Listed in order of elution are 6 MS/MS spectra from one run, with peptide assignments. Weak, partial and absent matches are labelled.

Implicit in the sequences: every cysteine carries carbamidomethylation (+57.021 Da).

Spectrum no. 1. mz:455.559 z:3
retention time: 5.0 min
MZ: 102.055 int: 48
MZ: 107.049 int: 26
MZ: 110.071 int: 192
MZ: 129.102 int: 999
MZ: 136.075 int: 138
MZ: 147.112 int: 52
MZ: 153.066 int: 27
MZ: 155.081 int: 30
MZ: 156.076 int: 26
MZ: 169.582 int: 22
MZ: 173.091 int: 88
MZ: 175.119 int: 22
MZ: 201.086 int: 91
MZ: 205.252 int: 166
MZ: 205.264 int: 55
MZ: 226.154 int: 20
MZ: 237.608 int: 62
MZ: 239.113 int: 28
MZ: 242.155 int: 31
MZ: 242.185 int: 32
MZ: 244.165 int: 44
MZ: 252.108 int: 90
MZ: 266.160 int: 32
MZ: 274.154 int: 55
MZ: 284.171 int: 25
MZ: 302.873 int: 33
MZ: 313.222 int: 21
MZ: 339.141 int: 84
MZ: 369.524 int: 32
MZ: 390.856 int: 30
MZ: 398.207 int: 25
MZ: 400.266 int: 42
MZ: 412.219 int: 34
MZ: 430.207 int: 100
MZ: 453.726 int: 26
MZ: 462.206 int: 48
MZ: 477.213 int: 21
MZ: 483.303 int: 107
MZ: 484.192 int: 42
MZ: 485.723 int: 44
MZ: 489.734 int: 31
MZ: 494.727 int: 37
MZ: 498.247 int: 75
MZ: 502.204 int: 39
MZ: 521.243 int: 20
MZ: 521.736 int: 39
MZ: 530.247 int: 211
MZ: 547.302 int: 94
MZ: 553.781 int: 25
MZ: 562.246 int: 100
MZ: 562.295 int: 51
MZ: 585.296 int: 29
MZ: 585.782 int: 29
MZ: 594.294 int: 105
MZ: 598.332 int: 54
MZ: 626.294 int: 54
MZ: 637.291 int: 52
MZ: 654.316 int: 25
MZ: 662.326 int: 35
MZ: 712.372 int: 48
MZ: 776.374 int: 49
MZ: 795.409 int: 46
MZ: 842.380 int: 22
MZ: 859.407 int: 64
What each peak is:
- y1-H2O, 129.10
- y9-CH4SO²⁺, 530.25
- y4-CH4SO, 483.30
- y10-CH4SO²⁺, 594.29
- y7-CH4SO²⁺, 430.21
- y9²⁺, 562.25
- y4, 547.30
- y7-CH4SO, 859.41
- y4²⁺, 274.15
- y10²⁺, 626.29
- y5-CH4SO, 598.33
- y1, 147.11
- y6, 776.37
- E immonium, 102.06
- y7²⁺, 462.21
- y6-CH4SO, 712.37
- y2, 244.17
- y3, 400.27
- y5, 662.33
- b2, 242.19
- y4-CH4SO²⁺, 242.16
- b3, 313.22
- y2-H2O, 226.15
Shortlist:
1. LKAEM(ox)NDM(ox)RPK (0.90)
Modified residues: oxidation on M5 and oxidation on M8; Calculated monoisotopic mass: 1363.6588 Da; Intensity explained: 55%; Backbone bonds with an ion: 10 of 10

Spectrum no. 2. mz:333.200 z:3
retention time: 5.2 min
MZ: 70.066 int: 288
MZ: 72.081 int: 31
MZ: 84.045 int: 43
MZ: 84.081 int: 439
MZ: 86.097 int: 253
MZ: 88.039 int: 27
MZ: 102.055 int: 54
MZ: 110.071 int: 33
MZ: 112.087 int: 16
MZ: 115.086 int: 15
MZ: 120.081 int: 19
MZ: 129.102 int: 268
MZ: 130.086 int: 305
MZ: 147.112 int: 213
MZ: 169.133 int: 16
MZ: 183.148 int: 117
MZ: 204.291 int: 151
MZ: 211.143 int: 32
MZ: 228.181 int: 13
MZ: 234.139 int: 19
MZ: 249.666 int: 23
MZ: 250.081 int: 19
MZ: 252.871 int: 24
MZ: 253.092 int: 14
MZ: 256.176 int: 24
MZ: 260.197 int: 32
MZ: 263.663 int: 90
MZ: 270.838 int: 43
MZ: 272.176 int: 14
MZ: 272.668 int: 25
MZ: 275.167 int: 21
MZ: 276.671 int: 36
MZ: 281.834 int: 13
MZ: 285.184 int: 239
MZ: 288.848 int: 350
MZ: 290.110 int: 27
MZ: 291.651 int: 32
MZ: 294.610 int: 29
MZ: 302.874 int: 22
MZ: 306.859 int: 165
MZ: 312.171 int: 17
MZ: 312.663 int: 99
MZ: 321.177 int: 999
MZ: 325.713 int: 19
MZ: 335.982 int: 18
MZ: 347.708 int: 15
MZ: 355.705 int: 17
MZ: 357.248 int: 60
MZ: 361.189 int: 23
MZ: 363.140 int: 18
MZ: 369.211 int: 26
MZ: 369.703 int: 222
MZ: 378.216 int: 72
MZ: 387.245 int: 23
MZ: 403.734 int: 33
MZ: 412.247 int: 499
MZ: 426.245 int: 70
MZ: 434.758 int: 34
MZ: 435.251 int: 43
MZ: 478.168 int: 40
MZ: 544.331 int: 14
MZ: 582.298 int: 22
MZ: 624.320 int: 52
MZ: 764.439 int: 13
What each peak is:
- b5²⁺, 321.18
- K-NH3 immonium, 84.08
- y1-NH3, 130.09
- P immonium, 70.07
- y1-H2O, 129.10
- L/I immonium, 86.10
- b6²⁺, 369.70
- y1, 147.11
- internal PI-CO, 183.15
- b5-NH3²⁺, 312.66
- b4²⁺, 263.66
- b7²⁺, 426.25
- y3, 357.25
- b5-NH3, 624.32
- internal PI, 211.14
- y2, 260.20
- V immonium, 72.08
- D immonium, 88.04
- b2, 256.18
- b6-NH3²⁺, 361.19
- b2-NH3²⁺, 120.08
- b5-H2O²⁺, 312.17
- R-NH3 immonium, 112.09
- a2, 228.18
Shortlist:
1. RVNRDPIK (0.98)
Modified residues: none; Calculated monoisotopic mass: 996.5829 Da; Intensity explained: 61%; Backbone bonds with an ion: 5 of 7

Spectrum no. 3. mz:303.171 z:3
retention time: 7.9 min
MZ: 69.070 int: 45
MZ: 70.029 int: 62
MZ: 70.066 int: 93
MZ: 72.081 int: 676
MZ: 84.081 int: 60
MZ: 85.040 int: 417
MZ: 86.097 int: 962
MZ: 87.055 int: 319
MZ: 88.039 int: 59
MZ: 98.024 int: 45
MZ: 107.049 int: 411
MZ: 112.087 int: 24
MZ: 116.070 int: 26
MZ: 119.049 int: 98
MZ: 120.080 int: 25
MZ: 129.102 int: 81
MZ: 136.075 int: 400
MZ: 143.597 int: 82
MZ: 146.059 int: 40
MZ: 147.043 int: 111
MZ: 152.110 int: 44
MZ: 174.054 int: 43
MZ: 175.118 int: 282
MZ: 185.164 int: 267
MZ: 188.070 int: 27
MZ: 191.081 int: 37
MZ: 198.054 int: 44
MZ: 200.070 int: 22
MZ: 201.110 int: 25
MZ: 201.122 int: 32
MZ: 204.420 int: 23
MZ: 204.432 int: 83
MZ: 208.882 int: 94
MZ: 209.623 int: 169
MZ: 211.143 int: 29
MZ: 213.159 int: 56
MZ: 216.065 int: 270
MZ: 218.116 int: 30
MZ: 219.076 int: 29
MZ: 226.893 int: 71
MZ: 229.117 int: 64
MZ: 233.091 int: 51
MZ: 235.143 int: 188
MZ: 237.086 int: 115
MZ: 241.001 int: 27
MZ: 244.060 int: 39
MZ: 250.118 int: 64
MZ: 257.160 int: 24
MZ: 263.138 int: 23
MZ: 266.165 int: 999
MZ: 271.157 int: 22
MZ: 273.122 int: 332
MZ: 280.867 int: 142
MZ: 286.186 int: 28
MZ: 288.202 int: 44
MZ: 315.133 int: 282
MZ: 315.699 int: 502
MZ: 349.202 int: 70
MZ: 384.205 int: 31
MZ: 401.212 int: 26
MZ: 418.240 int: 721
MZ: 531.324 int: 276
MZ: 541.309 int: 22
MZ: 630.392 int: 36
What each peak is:
- y4²⁺, 266.17
- L/I immonium, 86.10
- y3, 418.24
- V immonium, 72.08
- y5²⁺, 315.70
- Y immonium, 136.08
- a1, 87.06
- y1, 175.12
- y4, 531.32
- internal VI-CO, 185.16
- internal YV-CO, 235.14
- y3²⁺, 209.62
- y2-NH3²⁺, 143.60
- internal ID, 229.12
- a2, 250.12
- K-NH3 immonium, 84.08
- D immonium, 88.04
- internal VI, 213.16
- y2²⁺, 152.11
- y5, 630.39
- internal ID-CO, 201.12
- y2-NH3, 286.19
- y3-NH3, 401.21
- y3-NH3²⁺, 201.11
- R-NH3 immonium, 112.09
- y4-H2O²⁺, 257.16
- internal YV, 263.14
Shortlist:
1. NYVIDKR (0.99)
Modified residues: none; Calculated monoisotopic mass: 906.4923 Da; Intensity explained: 65%; Backbone bonds with an ion: 5 of 6

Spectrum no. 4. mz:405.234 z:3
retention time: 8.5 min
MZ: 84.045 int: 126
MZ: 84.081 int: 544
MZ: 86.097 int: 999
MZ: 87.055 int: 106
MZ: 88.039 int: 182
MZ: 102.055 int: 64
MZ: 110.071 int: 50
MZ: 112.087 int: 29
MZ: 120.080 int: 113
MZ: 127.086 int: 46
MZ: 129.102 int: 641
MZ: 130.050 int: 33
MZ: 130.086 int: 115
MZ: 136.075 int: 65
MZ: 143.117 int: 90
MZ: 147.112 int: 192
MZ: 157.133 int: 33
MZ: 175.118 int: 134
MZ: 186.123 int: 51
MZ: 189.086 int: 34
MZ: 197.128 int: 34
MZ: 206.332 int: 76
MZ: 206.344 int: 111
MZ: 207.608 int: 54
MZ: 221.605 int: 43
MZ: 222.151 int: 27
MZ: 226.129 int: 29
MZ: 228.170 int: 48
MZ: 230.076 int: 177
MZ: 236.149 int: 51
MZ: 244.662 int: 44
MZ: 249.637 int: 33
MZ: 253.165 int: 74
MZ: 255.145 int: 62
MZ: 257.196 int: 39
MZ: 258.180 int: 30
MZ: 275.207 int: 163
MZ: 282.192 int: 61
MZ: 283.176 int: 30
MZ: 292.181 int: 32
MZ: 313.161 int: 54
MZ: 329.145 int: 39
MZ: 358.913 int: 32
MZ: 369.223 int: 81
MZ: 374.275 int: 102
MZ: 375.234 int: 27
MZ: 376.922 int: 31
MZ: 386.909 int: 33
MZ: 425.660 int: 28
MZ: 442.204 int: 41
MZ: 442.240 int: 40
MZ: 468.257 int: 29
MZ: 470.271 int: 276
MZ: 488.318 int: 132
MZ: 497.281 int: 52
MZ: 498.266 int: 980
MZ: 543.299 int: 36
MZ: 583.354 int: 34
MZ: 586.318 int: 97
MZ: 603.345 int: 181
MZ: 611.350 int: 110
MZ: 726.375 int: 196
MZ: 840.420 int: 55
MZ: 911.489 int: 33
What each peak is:
- L/I immonium, 86.10
- y1-H2O, 129.10
- K-NH3 immonium, 84.08
- b6, 726.38
- y1, 147.11
- D immonium, 88.04
- y5, 603.35
- E-H2O immonium, 84.05
- y1-NH3, 130.09
- b5, 611.35
- a1, 87.06
- y5-NH3, 586.32
- E immonium, 102.06
- y4-NH3²⁺, 236.15
- y2-H2O, 228.17
- y4²⁺, 244.66
- R-NH3 immonium, 112.09
Shortlist:
1. NNRLLDELVK (0.50)

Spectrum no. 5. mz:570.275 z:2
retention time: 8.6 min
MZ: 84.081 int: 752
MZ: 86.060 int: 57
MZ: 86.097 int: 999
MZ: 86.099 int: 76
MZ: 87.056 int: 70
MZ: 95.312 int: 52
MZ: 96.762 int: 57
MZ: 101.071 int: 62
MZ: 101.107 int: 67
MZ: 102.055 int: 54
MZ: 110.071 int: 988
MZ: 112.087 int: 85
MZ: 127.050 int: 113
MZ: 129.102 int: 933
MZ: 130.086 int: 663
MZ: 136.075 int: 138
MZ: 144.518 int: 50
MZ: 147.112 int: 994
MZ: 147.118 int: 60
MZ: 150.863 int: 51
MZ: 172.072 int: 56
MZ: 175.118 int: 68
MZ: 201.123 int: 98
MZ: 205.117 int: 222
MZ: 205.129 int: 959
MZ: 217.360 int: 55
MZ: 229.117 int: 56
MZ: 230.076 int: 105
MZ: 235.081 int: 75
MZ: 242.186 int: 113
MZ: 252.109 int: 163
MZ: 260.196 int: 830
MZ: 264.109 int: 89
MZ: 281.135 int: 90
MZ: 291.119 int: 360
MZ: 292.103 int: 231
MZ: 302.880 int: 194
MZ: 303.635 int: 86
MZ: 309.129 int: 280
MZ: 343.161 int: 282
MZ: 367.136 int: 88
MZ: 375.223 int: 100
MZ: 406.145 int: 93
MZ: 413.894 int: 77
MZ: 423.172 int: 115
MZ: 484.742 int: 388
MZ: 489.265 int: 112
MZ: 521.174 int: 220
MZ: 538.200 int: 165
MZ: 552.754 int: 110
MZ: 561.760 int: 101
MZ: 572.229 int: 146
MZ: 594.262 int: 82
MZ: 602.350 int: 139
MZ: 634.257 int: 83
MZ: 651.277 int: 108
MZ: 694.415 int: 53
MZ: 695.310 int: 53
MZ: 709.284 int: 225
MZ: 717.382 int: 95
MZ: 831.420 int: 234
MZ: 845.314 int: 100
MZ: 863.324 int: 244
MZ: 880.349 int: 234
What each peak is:
- L/I immonium, 86.10
- y1, 147.11
- H immonium, 110.07
- y1-H2O, 129.10
- y2, 260.20
- K-NH3 immonium, 84.08
- y1-NH3, 130.09
- y8²⁺, 484.74
- b3-H2O, 291.12
- internal NDL, 343.16
- b3, 309.13
- b8-NH3, 863.32
- b8, 880.35
- y7, 831.42
- b3-NH3, 292.10
- b5-NH3, 521.17
- b5, 538.20
- internal NH, 252.11
- y5, 602.35
- b4, 423.17
- y2-H2O, 242.19
- y4, 489.27
- b6, 651.28
- internal ND, 230.08
- p-NH3²⁺, 561.76
- y3, 375.22
- internal DL-CO, 201.12
- y6, 717.38
- b4-NH3, 406.15
- a3, 281.14
- internal HND, 367.14
- b6-NH3, 634.26
- N immonium, 87.06
- K immonium, 101.11
- internal DL, 229.12
- b2, 172.07
Shortlist:
1. GNHNDLNDLK (0.99)
Modified residues: none; Calculated monoisotopic mass: 1138.5367 Da; Intensity explained: 76%; Backbone bonds with an ion: 8 of 9

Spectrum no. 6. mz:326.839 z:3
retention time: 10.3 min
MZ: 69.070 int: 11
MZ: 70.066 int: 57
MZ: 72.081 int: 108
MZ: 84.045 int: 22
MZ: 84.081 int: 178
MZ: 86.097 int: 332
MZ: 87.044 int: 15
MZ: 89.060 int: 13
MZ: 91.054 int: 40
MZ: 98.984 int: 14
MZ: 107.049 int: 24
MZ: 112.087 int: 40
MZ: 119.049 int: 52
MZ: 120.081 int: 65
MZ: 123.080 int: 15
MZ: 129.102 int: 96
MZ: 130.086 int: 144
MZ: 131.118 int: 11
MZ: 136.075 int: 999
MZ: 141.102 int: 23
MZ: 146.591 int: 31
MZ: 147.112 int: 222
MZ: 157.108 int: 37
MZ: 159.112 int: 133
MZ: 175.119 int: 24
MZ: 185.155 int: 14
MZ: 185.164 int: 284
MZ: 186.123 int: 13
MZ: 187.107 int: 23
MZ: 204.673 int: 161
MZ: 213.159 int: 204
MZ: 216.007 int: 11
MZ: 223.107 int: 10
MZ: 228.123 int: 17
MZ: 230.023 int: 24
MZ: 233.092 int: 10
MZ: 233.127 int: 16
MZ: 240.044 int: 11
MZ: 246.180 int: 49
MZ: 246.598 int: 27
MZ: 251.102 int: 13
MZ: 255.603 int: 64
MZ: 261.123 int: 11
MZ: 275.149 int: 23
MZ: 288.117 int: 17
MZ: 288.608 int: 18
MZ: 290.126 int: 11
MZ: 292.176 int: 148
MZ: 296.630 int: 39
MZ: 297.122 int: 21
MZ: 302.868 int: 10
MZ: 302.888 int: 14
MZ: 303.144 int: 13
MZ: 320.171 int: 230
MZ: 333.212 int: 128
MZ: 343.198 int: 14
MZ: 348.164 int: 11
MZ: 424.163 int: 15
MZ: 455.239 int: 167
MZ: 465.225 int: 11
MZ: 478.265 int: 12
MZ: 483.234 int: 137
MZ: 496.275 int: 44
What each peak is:
- Y immonium, 136.08
- b2, 320.17
- y1, 147.11
- K-NH3 immonium, 84.08
- a3, 455.24
- a2, 292.18
- y1-NH3, 130.09
- b3, 483.23
- internal SV-CO, 159.11
- y3, 333.21
- V immonium, 72.08
- y1-H2O, 129.10
- y2, 246.18
- y4, 496.28
- R-NH3 immonium, 112.09
- internal SV, 187.11
- b2-NH3, 303.14
- internal YS, 251.10
- y4-H2O, 478.27
- b3-H2O, 465.23
- internal YS-CO, 223.11
- internal YS-H2O, 233.09
Shortlist:
1. RYYYSVK (0.99)
Modified residues: none; Calculated monoisotopic mass: 977.4971 Da; Intensity explained: 61%; Backbone bonds with an ion: 5 of 6

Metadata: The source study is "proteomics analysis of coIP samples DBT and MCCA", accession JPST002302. The specimen is from Mus musculus. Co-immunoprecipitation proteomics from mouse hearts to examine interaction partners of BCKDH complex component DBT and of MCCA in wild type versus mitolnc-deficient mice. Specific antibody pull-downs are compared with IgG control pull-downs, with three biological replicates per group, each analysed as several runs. Conditions of this sample: treatment: anti-MCCA antibody pull-down. Digestion was done with trypsin. The spectra come from Q Exactive, and fragmentation was by HCD.